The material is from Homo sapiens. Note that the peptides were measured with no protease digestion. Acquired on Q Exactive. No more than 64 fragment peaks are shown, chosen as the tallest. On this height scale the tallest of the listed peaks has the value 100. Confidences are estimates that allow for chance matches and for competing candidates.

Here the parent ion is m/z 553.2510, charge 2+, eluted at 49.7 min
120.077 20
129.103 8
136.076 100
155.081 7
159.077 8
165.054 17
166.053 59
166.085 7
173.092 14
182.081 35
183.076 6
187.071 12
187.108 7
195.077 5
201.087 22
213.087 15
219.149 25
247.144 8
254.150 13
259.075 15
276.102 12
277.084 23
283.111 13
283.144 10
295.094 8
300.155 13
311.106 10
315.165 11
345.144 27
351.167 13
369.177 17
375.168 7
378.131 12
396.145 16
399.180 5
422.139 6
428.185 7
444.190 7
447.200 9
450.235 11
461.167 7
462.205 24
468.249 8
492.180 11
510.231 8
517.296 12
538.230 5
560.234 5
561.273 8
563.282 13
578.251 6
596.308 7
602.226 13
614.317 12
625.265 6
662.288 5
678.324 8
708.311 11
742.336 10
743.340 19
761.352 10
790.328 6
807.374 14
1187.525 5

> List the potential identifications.
1. EAVSVQM[+15.9949]YY, 0.99

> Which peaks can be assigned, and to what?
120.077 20 ?
129.103 8 ?
136.076 100 immonium Y
155.081 7 ?
159.077 8 ?
165.054 17 ?
166.053 59 ?
166.085 7 ?
173.092 14 a(2)
182.081 35 y(1)
183.076 6 b(2)-H2O
187.071 12 ?
187.108 7 ?
195.077 5 ?
201.087 22 b(2)
213.087 15 ?
219.149 25 ?
247.144 8 ?
254.150 13 ?
259.075 15 ?
276.102 12 ?
277.084 23 ?
283.111 13 ?
283.144 10 ?
295.094 8 ?
300.155 13 b(3)
311.106 10 ?
315.165 11 internal SVQ
345.144 27 y(2)
351.167 13 ?
369.177 17 b(4)-H2O
375.168 7 internal VQM[+15.9949]
378.131 12 ?
396.145 16 ?
399.180 5 ?
422.139 6 ?
428.185 7 ?
444.190 7 ?
447.200 9 ?
450.235 11 ?
461.167 7 ?
462.205 24 internal SVQM[+15.9949]
468.249 8 b(5)-H2O
492.180 11 y(3)
510.231 8 ?
517.296 12 ?
538.230 5 internal VQM[+15.9949]Y
560.234 5 ?
561.273 8 ?
563.282 13 ?
578.251 6 ?
596.308 7 b(6)-H2O
602.226 13 y(4)-H2O
614.317 12 b(6)
625.265 6 ?
662.288 5 ?
678.324 8 ?
708.311 11 ?
742.336 10 y(6)-CH4SO
743.340 19 b(7)-H2O
761.352 10 b(7)
790.328 6 ?
807.374 14 ?
1187.525 5 ?

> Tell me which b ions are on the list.
b2, b3, b6 and b7.